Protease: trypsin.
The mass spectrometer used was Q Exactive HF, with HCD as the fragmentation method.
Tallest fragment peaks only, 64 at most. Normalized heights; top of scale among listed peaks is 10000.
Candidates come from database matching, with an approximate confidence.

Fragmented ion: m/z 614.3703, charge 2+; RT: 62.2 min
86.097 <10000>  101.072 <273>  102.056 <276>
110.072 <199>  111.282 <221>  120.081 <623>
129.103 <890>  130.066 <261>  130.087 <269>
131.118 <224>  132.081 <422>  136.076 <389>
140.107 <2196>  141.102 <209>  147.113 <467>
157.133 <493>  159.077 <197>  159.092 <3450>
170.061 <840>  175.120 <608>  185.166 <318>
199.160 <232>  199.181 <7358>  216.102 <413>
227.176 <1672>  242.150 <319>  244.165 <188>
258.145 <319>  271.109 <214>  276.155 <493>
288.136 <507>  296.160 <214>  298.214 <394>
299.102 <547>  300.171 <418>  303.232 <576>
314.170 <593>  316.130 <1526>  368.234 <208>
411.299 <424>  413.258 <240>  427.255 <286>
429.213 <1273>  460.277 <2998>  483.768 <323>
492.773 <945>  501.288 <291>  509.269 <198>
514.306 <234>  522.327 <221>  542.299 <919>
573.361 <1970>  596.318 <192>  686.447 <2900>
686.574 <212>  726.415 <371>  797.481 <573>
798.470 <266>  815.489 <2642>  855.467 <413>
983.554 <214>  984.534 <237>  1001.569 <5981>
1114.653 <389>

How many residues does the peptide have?
Peptide length = 9 residues.

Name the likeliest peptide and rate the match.
1) IIWELIK[Propionyl]EK | 90%

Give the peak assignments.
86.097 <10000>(Imm-L/I)  101.072 <273>(n/a)  102.056 <276>(Imm-E)
110.072 <199>(n/a)  111.282 <221>(n/a)  120.081 <623>(n/a)
129.103 <890>(y1-H2O)  130.066 <261>(n/a)  130.087 <269>(y1-NH3)
131.118 <224>(n/a)  132.081 <422>(n/a)  136.076 <389>(n/a)
140.107 <2196>(n/a)  141.102 <209>(n/a)  147.113 <467>(y1)
157.133 <493>(n/a)  159.077 <197>(n/a)  159.092 <3450>(Imm-W)
170.061 <840>(n/a)  175.120 <608>(n/a)  185.166 <318>(n/a)
199.160 <232>(n/a)  199.181 <7358>(a2)  216.102 <413>(n/a)
227.176 <1672>(b2)  242.150 <319>(n/a)  244.165 <188>(n/a)
258.145 <319>(y2-H2O)  271.109 <214>(n/a)  276.155 <493>(y2)
288.136 <507>(int. WE-CO)  296.160 <214>(int. K[Propionyl]E-H2O)  298.214 <394>(int. IK[Propionyl])
299.102 <547>(n/a)  300.171 <418>(int. IW)  303.232 <576>(n/a)
314.170 <593>(int. K[Propionyl]E)  316.130 <1526>(int. WE)  368.234 <208>(n/a)
411.299 <424>(int. LIK[Propionyl])  413.258 <240>(b3)  427.255 <286>(int. IK[Propionyl]E)
429.213 <1273>(int. IWE)  460.277 <2998>(y3)  483.768 <323>(n/a)
492.773 <945>(y7-NH3^2)  501.288 <291>(y7^2)  509.269 <198>(n/a)
514.306 <234>(a4)  522.327 <221>(n/a)  542.299 <919>(b4)
573.361 <1970>(y4)  596.318 <192>(n/a)  686.447 <2900>(y5)
686.574 <212>(n/a)  726.415 <371>(n/a)  797.481 <573>(y6-H2O)
798.470 <266>(n/a)  815.489 <2642>(y6)  855.467 <413>(n/a)
983.554 <214>(y7-H2O)  984.534 <237>(y7-NH3)  1001.569 <5981>(y7)
1114.653 <389>(y8)

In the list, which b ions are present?
b2, b3 and b4.

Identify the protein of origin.
Isocitrate dehydrogenase [NADP] cytoplasmic (IDH1, O75874), residues 21 to 29.

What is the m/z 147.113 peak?
The identity of the m/z 147.113 peak is y1: the last residue (K), charge 1+.

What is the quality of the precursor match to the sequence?
From the calculated m/z, 614.3710, an error of -1.2 ppm follows.